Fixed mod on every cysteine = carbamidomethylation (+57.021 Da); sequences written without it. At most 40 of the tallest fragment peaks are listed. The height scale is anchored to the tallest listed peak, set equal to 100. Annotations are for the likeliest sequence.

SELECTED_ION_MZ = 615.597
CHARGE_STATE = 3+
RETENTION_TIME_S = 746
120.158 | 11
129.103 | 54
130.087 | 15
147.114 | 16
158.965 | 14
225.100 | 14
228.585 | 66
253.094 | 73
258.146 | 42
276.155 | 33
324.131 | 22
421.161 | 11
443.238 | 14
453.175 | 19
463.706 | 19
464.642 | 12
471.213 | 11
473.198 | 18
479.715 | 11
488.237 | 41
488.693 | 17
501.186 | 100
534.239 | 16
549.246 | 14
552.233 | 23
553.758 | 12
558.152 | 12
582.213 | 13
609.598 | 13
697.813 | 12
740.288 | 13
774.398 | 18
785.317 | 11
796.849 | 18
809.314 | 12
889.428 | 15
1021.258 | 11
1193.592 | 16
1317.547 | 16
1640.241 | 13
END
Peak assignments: 147.114 is y1 +K | 276.155 is y2 +E | 488.237 is y4 +PD | 774.398 is y7 +GTK | 889.428 is y8 +D | 796.849 is y15 2+ | 253.094 is b2 +DH | 324.131 is b3 +A | 453.175 is b4 +E | 582.213 is b5 +E | 740.288 is b7 +GT | 785.317 is b15 2+ | 129.103 is y1-H2O | 130.087 is y1-NH3 | 258.146 is y2-H2O | 471.213 is y4-NH3 | 809.314 is b8-H2O | 225.100 is a2 | 609.598 is precursor-H2O 3+
Peptide call: DHAEEGTSEDGTKPDEK - 99%
Modified residues: none | Elemental formula: C73H113N21O35 | Calculated monoisotopic mass: 1843.7708 Da | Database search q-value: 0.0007 | Protein: G patch domain-containing protein 8 (GPATCH8, Q9UKJ3) | Protein's organism: Homo sapiens | Stretches of unproven order: D1-H2, G6-T7, S8-E9, G11-K13, P14-D15

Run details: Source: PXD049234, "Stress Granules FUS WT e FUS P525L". The sample under study is from Homo sapiens. The study characterises the protein content of stress granules in a neural human cell model carrying wild-type FUS or the ALS-linked FUS P525L mutant. Stress granules induced by arsenite were immunoprecipitated through GFP-tagged G3BP1, with beads-only controls, in triplicate. Recorded for this sample: material: stress granule immunoprecipitate; genotype: FUS P525L; treatment: anti-GFP pull-down (GFP-G3BP1); stress: sodium arsenite 0.5 mM. enzyme=trypsin. Setup: Orbitrap Exploris 480, HCD.